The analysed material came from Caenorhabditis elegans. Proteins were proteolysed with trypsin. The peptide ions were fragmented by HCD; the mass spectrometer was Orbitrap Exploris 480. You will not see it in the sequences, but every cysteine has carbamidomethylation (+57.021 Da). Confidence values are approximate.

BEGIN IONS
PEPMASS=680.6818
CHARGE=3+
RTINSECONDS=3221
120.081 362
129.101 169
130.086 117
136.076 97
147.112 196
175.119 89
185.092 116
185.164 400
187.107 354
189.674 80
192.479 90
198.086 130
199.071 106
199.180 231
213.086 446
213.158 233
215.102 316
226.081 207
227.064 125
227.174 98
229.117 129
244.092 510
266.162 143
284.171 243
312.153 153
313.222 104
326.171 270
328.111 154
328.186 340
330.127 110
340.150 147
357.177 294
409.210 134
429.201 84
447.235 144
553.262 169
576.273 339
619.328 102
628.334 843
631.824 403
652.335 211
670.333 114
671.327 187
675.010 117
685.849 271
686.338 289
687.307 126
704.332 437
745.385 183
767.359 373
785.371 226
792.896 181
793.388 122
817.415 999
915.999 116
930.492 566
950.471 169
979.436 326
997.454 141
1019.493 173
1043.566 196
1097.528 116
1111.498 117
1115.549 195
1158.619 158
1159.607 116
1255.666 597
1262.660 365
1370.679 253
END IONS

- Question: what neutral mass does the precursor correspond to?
  2039.024 Da [(m/z − 1.00728) × 3].

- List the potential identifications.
  QDIVDVDPDLLLQEYHK
Assignment confidence: very strong
Other contenders: -

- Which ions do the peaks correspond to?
  129.101 -> y1-H2O | 130.086 -> y1-NH3 | 136.076 -> Y immonium | 147.112 -> y1 | 185.092 -> int. DP-CO | 185.164 -> int. IV-CO | 187.107 -> int. VD-CO | 199.180 -> int. LL-CO | 213.086 -> int. DP | 213.158 -> int. IV | 215.102 -> int. VD | 226.081 -> b2-H2O | 227.064 -> b2-NH3 | 227.174 -> int. LL | 229.117 -> int. DI | 244.092 -> b2 | 266.162 -> y2-H2O | 284.171 -> y2 | 312.153 -> int. VDP | 326.171 -> int. PDL | 328.111 -> int. DPD | 328.186 -> int. DIV | 330.127 -> int. DVD | 340.150 -> b3-NH3 | 357.177 -> b3 | 409.210 -> y6²⁺ | 447.235 -> y3 | 553.262 -> b5-H2O | 576.273 -> y4 | 619.328 -> y10-H2O²⁺ | 628.334 -> y10²⁺ | 652.335 -> b6-H2O | 670.333 -> b6 | 675.010 -> p-NH3³⁺ | 685.849 -> y11²⁺ | 686.338 -> y5-H2O | 687.307 -> y5-NH3 | 704.332 -> y5 | 767.359 -> b7-H2O | 785.371 -> b7 | 792.896 -> y13²⁺ | 817.415 -> y6 | 930.492 -> y7 | 979.436 -> b9-H2O | 997.454 -> b9 | 1158.619 -> y9 | 1255.666 -> y10 | 1370.679 -> y11

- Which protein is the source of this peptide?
  Cullin-2 (cul-2, Q17390), residues 92 to 108.

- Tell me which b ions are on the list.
  b2, b3, b6, b7 and b9.